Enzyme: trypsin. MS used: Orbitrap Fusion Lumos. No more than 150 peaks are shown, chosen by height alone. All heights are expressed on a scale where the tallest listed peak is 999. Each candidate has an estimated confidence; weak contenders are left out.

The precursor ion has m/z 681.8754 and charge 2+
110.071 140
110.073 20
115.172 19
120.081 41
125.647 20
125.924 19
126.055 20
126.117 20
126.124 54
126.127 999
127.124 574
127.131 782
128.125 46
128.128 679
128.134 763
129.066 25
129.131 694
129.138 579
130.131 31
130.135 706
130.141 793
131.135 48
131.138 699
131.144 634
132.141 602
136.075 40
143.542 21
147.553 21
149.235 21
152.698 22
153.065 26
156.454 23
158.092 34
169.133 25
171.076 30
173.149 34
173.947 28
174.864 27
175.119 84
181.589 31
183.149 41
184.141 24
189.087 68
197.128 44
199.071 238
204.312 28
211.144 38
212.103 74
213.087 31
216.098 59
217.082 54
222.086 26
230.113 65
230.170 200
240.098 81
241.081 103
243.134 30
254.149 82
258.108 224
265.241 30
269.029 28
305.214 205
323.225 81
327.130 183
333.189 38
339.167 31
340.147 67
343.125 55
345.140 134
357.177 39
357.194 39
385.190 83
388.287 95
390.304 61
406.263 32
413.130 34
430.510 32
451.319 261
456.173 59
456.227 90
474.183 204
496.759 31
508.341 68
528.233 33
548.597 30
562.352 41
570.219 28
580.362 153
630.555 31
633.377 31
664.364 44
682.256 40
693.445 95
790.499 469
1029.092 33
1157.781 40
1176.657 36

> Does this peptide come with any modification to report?
Yes. To be listed: a TMTpro tag on K9.

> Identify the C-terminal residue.
Residue: lysine (K).

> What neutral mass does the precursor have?
It is 1361.736 Da, since (m/z − 1.00728) × 2 gives that value.

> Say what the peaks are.
451.319 -> y1 +K[TMTpro], 580.362 -> y2 +E, 693.445 -> y3 +L, 790.499 -> y4 +P, 217.082 -> b2 +DT, 345.140 -> b3 +Q, 474.183 -> b4 +E, 562.352 -> y2-H2O, 199.071 -> b2-H2O, 327.130 -> b3-H2O, 456.173 -> b4-H2O, 189.087 -> a2, 339.167 -> int QEV-H2O, 357.177 -> int QEV, 305.214 -> whole tag, 126.117 -> tag reporter, 126.124 -> tag reporter, 126.127 -> tag reporter, 127.124 -> tag reporter, 127.131 -> tag reporter, 128.125 -> tag reporter, 128.128 -> tag reporter, 128.134 -> tag reporter, 129.131 -> tag reporter, 129.138 -> tag reporter, 130.131 -> tag reporter, 130.135 -> tag reporter, 130.141 -> tag reporter, 131.135 -> tag reporter, 131.138 -> tag reporter, 131.144 -> tag reporter, 132.141 -> tag reporter

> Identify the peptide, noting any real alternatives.
DTQEVPLEK[TMTpro]
Match confidence: near certain, 99%

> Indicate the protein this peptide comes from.
YTH domain-containing family protein 1 (Ythdf1, P59326), residues 507 to 515; it is shared, with other genes numbering 2.

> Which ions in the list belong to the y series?
y1, y2, y3 and y4.

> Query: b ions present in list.
b2, b3 and b4.

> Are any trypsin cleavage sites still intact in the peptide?
No missed sites.